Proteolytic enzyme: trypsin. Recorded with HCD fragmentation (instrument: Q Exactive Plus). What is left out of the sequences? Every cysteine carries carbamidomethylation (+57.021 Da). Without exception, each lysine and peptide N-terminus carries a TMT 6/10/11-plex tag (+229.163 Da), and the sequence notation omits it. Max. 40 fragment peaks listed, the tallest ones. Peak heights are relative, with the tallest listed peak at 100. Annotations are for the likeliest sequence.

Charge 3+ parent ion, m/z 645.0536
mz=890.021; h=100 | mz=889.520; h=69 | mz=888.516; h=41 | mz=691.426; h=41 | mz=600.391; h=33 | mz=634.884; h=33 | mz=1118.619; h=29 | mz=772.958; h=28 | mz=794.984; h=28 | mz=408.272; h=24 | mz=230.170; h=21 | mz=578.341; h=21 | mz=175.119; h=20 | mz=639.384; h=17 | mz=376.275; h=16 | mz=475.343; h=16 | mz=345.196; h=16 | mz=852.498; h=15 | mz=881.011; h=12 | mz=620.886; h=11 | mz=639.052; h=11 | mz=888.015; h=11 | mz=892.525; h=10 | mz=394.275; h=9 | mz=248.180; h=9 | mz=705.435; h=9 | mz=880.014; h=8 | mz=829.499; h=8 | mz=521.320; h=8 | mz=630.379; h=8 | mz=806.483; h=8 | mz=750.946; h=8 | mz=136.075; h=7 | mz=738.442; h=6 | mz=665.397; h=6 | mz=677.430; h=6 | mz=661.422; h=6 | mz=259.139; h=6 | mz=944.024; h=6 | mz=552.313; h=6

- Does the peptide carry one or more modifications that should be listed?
  The answer is no.

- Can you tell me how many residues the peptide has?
  12 amino acid residues.

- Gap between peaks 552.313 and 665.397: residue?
  They sit 113.084 apart, and that matches leucine or isoleucine (L/I) (residue mass 113.084).

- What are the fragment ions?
  b8^2 = 691.43; b7^2 = 634.88; y9 = 1118.62; b9^2 = 772.96; y11^2 = 794.98; b3^2 = 408.27; intact tag = 230.17; b6^2 = 578.34; y1 = 175.12; parent-NH3^3 = 639.38; b1 = 345.20; parent-H2O^3 = 639.05; y7 = 892.53; b10^2 = 829.50; b5^2 = 521.32; Imm-Y = 136.08; y10^2 = 738.44; y5 = 665.40; y2-NH3 = 259.14; y4 = 552.31

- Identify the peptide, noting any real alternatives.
  DLKPENLLYLTR
Confidence: high
Lower-ranked matches: none